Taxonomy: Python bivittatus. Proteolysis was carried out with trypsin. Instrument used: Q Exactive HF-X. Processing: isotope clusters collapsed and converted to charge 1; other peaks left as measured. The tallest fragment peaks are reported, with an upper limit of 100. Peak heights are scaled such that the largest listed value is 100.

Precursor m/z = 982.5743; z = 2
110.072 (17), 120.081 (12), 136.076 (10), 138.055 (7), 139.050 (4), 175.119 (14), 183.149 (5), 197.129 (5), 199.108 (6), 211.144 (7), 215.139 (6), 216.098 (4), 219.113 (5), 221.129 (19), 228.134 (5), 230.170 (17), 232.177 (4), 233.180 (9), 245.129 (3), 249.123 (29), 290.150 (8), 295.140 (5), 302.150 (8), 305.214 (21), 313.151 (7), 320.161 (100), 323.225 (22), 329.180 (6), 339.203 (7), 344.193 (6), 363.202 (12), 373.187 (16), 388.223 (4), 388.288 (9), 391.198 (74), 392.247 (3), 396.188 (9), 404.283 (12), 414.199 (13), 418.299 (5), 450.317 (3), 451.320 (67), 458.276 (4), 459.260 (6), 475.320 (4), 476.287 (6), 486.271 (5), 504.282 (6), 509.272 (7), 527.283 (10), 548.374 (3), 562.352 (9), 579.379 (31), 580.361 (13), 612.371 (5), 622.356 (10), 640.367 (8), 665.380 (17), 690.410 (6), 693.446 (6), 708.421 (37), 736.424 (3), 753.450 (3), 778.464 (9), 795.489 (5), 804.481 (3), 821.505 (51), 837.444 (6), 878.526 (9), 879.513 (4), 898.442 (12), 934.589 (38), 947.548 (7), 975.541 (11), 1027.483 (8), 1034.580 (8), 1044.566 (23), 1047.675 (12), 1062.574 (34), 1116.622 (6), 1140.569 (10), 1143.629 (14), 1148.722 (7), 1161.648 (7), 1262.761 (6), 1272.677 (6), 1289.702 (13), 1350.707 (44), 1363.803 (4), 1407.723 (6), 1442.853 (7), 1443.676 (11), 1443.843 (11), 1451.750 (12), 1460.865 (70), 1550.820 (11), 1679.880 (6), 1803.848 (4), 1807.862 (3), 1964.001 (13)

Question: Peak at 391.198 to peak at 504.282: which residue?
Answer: The gap is 113.084, which matches leucine or isoleucine (L/I), residue mass 113.084.

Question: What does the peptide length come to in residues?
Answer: The peptide is 15 residues long.

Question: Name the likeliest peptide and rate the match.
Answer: TFAAIPTNTLLLEQK(tmtpro)
Estimated probability: 99%

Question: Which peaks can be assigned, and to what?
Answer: y1 = 451.320, y2 = 579.379, y3 = 708.421, y4 = 821.505, y5 = 934.589, y6 = 1047.675, y7 = 1148.722, y8 = 1262.761, y9 = 1363.803, y10 = 1460.865, b2 = 249.123, b3 = 320.161, b4 = 391.198, b5 = 504.282, y2-NH3 = 562.352, y3-H2O = 690.410, y4-NH3 = 804.481, y10-H2O = 1442.853, y10-NH3 = 1443.843, b3-H2O = 302.150, b4-H2O = 373.187, b5-H2O = 486.271, a2 = 221.129, a4 = 363.202, a5 = 476.287, internal IP-CO = 183.149, internal TL-H2O = 197.129, internal PT = 199.108, internal IP = 211.144, internal TL = 215.139, internal TN = 216.098, internal FA = 219.113, internal FAA = 290.150, internal PTN-H2O = 295.140, internal PTN = 313.151, internal NTL = 329.180, internal PTNT = 414.199, internal PTNTL = 527.283, internal PTNTLL = 640.367, imm F = 120.081, tag ion = 305.214

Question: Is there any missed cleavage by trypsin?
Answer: Zero missed sites.

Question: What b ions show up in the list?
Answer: b2, b3, b4 and b5.

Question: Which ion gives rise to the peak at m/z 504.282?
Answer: m/z 504.282 is labelled b5, which refers to the first 5 residues (TFAAI), charge 1+.